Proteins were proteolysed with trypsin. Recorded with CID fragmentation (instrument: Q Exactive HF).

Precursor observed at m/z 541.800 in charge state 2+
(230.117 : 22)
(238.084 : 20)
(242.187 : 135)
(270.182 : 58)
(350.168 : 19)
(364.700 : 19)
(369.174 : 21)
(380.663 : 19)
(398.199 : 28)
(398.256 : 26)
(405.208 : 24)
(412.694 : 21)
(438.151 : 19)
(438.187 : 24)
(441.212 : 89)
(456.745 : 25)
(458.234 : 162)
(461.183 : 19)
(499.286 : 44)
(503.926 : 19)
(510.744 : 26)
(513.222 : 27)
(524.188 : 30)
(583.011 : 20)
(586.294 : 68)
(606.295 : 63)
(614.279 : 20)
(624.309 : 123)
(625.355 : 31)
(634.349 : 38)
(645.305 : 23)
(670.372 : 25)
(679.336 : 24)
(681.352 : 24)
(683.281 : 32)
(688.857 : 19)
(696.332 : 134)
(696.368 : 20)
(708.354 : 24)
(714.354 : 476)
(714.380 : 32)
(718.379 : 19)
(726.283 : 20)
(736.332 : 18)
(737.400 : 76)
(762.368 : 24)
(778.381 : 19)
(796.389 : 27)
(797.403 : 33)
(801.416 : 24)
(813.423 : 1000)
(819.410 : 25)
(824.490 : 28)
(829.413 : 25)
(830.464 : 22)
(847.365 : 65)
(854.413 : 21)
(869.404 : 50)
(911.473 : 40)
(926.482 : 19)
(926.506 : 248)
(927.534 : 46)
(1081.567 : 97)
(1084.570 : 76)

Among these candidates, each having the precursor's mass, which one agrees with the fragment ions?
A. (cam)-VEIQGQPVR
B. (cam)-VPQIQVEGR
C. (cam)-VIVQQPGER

The answer is (cam)-VIVQQPGER, option C.

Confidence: 0.85
Labelled peaks: a2 = 242.187, b2 = 270.182, y4-NH3 = 441.212, y4 = 458.234, y5 = 586.294, y6 = 714.354, y7-NH3 = 796.389, y7 = 813.423, y8 = 926.506